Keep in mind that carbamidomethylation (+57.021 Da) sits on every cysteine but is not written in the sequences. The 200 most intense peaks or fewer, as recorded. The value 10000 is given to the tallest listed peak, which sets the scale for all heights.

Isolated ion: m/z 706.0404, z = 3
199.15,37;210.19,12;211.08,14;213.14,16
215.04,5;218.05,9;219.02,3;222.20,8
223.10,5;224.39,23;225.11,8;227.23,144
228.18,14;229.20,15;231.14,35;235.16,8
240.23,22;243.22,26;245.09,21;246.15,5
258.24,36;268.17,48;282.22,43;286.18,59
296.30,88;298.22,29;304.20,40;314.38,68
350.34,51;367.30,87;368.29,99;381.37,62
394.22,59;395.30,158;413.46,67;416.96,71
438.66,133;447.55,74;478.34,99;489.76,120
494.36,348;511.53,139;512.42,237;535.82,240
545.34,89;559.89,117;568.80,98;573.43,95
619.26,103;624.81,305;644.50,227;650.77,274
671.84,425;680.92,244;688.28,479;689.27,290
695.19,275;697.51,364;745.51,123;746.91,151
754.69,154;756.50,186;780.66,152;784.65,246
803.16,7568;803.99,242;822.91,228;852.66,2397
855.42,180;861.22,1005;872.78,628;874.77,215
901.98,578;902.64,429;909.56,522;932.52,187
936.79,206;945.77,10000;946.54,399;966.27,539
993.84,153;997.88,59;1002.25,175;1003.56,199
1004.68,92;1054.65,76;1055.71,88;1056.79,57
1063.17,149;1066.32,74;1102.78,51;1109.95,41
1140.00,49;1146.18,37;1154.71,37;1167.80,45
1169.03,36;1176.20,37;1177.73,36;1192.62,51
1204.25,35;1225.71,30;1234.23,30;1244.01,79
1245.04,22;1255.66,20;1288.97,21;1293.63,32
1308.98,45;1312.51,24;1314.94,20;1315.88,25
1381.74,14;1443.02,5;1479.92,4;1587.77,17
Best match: LISVVPSIDTGVCDQQTRK (very likely)
Mass error: -0.0 ppm
From protein: Thiol peroxidase (tpx, P66954)
Location: 48-66
Observed mass: 2115.099 Da
Fragment matches: [(494.36, "b(5)-H2O"), (512.42, "b(5)"), (535.82, "y(14)+++"), (803.16, "y(14)++"), (852.66, "y(15)++"), (901.98, "y(16)++"), (945.77, "y(17)++")]

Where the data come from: Taxonomy: Staphylococcus aureus subsp. aureus str. Newman. Experimental condition: strain: Newman; material: cells; medium: chemically defined medium without methionine; treatment: methionine addition after methionine deprivation; dose: 10 mM methionine. The protease here was trypsin. Expect fragment mass errors of up to 0.5 m/z.